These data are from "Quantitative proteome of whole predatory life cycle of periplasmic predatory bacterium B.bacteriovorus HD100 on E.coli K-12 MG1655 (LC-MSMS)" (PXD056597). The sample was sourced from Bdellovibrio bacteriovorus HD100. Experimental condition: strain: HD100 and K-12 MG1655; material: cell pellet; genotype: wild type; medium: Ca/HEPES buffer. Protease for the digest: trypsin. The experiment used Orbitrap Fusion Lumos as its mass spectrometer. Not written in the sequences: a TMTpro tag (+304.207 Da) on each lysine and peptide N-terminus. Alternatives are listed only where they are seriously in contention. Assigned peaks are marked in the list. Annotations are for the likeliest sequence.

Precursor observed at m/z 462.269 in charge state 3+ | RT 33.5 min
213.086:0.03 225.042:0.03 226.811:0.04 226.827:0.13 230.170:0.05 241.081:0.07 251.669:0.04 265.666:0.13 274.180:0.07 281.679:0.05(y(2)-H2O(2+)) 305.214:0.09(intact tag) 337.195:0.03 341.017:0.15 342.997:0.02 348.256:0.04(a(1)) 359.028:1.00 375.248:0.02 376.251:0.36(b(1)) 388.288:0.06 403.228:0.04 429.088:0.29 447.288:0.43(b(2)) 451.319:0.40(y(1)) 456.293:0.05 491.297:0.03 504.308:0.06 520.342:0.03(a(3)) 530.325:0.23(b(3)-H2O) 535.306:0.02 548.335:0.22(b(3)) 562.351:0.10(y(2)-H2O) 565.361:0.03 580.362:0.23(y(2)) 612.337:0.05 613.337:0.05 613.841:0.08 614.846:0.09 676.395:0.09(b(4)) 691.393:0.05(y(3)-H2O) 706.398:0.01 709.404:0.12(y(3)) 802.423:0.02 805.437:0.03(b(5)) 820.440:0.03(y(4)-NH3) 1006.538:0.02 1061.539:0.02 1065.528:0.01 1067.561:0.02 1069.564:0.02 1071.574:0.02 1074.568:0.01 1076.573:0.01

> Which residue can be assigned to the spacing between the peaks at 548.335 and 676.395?
That is a gap of 128.060, so it matches glutamine (Q) (residue mass 128.059).

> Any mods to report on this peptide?
No, there is none to report.

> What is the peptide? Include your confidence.
AATQEEK, 0.98